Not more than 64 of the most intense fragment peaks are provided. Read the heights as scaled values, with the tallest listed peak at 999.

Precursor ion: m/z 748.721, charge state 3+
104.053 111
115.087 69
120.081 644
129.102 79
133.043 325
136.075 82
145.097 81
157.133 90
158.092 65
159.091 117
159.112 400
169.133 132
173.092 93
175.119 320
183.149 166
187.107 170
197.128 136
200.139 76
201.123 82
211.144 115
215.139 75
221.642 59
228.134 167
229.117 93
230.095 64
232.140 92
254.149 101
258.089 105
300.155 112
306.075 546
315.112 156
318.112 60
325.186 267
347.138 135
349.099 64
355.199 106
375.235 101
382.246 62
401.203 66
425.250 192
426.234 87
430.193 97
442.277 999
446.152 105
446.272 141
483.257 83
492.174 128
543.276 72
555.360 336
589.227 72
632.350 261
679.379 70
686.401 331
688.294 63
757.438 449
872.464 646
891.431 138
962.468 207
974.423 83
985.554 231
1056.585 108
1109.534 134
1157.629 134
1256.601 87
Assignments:
442.28,y4
872.46,y8
757.44,y7
159.11,a2
555.36,y5
686.40,y6
133.04,imm. C(cam)
175.12,y1
985.55,y9
425.25,y4-NH3
187.11,b2
228.13,internal-VQ
183.15,internal-IP-CO
197.13,internal-IT-H2O
347.14,b3
1157.63,y11
211.14,internal-IP
300.16,internal-AID
104.05,imm. M
1056.59,y10
229.12,internal-ID
173.09,internal-TA
232.14,y2
974.42,b9
201.12,internal-ID-CO
145.10,internal-TA-CO
200.14,internal-VQ-CO
215.14,internal-IT
589.23,b5
401.20,internal-TAID
158.09,y1-NH3
688.29,b6
318.11,internal-DAM
221.64,y4++
Top hit: SVC(+57.02)EP(+15.99)VQTGITAIDAMIPIGR
Match confidence: 45%
Observed mass: 2243.141 Da

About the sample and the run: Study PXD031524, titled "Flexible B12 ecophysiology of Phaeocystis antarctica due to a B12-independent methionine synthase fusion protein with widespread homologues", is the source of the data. Organism: Phaeocystis antarctica. Cleavage enzyme: trypsin. Which instrument? Q Exactive.